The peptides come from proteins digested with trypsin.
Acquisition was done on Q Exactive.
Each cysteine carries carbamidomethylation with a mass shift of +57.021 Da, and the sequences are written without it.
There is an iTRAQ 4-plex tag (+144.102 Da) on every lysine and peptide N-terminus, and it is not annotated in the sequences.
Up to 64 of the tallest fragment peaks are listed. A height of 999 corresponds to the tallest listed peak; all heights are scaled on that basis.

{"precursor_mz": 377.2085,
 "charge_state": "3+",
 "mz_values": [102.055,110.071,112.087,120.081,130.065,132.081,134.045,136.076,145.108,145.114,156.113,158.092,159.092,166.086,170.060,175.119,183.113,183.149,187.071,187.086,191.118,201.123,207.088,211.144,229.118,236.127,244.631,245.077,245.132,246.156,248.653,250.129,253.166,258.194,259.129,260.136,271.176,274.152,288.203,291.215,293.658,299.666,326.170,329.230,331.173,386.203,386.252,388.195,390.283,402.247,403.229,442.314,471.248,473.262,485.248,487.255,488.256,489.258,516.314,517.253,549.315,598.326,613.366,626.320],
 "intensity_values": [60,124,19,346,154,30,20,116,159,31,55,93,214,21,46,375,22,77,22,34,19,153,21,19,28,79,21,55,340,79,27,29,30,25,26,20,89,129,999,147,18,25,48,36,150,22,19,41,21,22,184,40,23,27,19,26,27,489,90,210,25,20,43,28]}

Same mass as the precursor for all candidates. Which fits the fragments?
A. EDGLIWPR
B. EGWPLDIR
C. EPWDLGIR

Answer: B, EGWPLDIR. Per candidate, the matched b and y ions number 2 for A, 8 for B and 3 for C.

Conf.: confident, 99%
Assignments: 288.203 is y2 | 489.258 is a3 | 175.119 is y1 | 159.092 is immonium W | 517.253 is b3 | 403.229 is y3 | 145.108 is intact tag | 201.123 is int LD-CO | 331.173 is b2 | 274.152 is b1 | 158.092 is y1-NH3 | 516.314 is y4 | 271.176 is y2-NH3 | 246.156 is a1 | 183.149 is int PL-CO | 102.055 is immonium E | 326.170 is int PLD | 613.366 is y5 | 229.118 is int LD | 386.203 is y3-NH3 | 211.144 is int PL | 112.087 is immonium R-NH3